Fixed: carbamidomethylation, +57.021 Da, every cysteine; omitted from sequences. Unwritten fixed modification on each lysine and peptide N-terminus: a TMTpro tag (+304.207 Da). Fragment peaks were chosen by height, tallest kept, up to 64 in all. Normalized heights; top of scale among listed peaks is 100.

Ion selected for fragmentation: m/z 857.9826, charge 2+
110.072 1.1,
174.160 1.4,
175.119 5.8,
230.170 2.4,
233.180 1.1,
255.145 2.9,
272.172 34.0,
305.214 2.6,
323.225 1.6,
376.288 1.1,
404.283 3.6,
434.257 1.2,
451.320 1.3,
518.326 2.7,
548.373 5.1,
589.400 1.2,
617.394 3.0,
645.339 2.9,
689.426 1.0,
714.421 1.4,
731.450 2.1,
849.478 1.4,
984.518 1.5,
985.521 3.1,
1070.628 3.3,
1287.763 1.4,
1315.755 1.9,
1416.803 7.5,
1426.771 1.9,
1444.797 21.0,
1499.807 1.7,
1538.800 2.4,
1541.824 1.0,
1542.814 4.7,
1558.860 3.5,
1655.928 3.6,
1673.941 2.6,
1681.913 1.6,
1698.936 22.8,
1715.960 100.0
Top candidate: VNGRPLEMIEPR
Est. probability: 99%
Modifications: only the fixed ones | Error: -0.8 ppm | Bonds covered: 6 of 11 | Protein match: Small ribosomal subunit protein uS9 (RPS16, A0A9F2KVF4) | Residues: 34-45
Labelled peaks:
y1 175.12
y2-NH3 255.15
y2 272.17
cleaved tag 305.21
a1 376.29
b1 404.28
b2 518.33
y5 645.34
b4-NH3 714.42
b4 731.45
precursor-NH3++ 849.48
y8 984.52
b7 1070.63
b10-NH3 1426.77

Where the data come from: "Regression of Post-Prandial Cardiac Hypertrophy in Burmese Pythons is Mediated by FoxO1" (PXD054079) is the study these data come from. The sample was prepared from Python bivittatus. Recorded for this sample: material: heart ventricle tissue; mixed: pooled feeding timepoints (TMT multiplex). Protein digestion was performed with trypsin. Mass spectrometer used: Q Exactive HF-X. The peak lists were processed by MaxQuant, which moves fragments of known charge to their 1+ m/z.